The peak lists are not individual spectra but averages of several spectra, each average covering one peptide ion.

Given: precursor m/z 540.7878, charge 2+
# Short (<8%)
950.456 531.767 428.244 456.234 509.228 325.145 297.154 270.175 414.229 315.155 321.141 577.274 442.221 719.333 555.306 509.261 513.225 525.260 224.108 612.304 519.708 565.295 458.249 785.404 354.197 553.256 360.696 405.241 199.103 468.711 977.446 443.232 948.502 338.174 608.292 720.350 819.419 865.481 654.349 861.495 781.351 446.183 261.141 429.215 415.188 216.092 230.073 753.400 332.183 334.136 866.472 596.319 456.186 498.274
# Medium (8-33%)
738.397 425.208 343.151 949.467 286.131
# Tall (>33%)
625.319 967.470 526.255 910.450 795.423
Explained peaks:
- 338.17: y2 +YR
- 425.21: y3 +S
- 526.26: y4 +T
- 625.32: y5 +V
- 738.40: y6 +L
- 795.42: y7 +G
- 910.45: y8 +D
- 967.47: y9 +G
- 286.13: b3 +LGD
- 343.15: b4 +G
- 456.23: b5 +L
- 555.31: b6 +V
- 509.23: y4-NH3
- 608.29: y5-NH3
- 360.70: y6-H2O++
- 949.47: y9-H2O
- 950.46: y9-NH3
- 325.15: b4-H2O
- 315.16: a4
- 428.24: a5
- 531.77: precursor-H2O++
- 230.07: int GDG
- 270.18: int GLV
Putative IDs:
* LGDGLVTSYR, almost certain, 99%

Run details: Sample source (organism): Zea mays. Precursor fragmentation: CID.